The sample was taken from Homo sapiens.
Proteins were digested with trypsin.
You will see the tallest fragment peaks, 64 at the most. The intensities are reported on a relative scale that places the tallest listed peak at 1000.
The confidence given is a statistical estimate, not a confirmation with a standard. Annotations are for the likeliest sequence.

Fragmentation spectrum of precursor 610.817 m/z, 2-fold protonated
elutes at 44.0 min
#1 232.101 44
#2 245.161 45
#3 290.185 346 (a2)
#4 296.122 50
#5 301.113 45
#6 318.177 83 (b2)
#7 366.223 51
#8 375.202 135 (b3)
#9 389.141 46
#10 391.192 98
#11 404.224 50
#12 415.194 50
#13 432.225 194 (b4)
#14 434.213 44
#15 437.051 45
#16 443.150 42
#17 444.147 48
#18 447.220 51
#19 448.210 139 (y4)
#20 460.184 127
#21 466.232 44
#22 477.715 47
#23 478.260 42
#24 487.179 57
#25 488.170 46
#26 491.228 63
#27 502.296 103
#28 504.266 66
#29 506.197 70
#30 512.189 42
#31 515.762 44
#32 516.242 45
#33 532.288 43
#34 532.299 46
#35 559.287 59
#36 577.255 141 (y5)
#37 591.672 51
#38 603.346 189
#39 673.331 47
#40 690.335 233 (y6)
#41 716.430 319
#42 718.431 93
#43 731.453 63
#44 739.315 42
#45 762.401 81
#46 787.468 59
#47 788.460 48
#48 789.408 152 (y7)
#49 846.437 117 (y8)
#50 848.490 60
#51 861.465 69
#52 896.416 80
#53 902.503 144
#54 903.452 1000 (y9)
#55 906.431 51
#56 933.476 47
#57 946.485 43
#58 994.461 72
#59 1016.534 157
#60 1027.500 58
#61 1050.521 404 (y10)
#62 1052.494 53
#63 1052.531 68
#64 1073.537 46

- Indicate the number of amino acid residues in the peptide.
  The peptide is 11 residues long.

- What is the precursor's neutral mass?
  Mass (neutral) 1219.619 Da, computed as (m/z − 1.00728) × 2.

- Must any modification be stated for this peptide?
  Yes. Reportable: carbamidomethylation on the N-terminus.

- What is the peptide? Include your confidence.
  [Carbamidomethyl]-IFGGVLESDAR
Estimated probability: 90%